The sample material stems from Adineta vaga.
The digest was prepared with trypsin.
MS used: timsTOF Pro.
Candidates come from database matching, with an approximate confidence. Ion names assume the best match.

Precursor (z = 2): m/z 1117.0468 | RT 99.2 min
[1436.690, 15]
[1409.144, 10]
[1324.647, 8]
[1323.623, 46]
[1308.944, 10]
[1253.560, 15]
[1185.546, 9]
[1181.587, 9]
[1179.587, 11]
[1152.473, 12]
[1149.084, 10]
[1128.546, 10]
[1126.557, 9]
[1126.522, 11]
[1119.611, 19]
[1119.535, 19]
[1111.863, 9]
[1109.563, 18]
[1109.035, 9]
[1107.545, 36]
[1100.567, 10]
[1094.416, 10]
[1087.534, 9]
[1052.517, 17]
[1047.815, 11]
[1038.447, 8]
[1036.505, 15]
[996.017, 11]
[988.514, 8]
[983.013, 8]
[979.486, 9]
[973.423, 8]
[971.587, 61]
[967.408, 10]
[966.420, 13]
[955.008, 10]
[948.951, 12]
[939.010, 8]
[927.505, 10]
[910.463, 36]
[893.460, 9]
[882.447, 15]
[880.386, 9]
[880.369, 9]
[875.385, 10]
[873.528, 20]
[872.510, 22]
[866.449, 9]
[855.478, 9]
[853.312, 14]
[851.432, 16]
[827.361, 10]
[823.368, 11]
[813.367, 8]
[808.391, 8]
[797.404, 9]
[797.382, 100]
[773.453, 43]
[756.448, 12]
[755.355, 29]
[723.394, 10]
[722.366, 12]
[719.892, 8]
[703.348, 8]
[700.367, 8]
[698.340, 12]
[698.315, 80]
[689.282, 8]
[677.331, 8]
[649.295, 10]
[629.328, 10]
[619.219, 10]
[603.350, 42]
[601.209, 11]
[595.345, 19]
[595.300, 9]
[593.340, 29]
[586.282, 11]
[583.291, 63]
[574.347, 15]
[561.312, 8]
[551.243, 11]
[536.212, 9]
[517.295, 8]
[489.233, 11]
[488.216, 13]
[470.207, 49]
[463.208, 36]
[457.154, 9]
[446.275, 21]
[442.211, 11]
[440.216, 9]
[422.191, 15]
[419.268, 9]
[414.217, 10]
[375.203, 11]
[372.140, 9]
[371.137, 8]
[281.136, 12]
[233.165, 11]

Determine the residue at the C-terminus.
It is arginine (R).

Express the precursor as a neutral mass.
Neutral mass = 2 × (m/z − 1.00728) = 2232.079 Da.

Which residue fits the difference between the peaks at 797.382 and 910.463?
The peaks are 113.081 apart, matching leucine or isoleucine (L/I) with residue mass 113.084.

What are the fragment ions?
446.275 → y4
593.340 → y5 +F
851.432 → y7 +EE
979.486 → y8 +Q
1036.505 → y9 +G
1107.545 → y10 +A
1323.623 → y12 +DT
1436.690 → y13 +L
882.447 → y16++ +LDV
371.137 → b3 +[Gln->pyro-Glu]-QVC[Carbamidomethyl]
470.207 → b4 +V
583.291 → b5 +L
698.315 → b6 +D
797.382 → b7 +V
910.463 → b8 +L
1126.557 → b10 +DT
1052.517 → y19-H2O++
893.460 → b8-NH3
1179.587 → b11-H2O
442.211 → a4
488.216 → C[Carbamidomethyl]VLD internal

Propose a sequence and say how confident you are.
[Gln->pyro-Glu]-QVC[Carbamidomethyl]VLDVLDTAGQEEFSALR (confidence 0.99)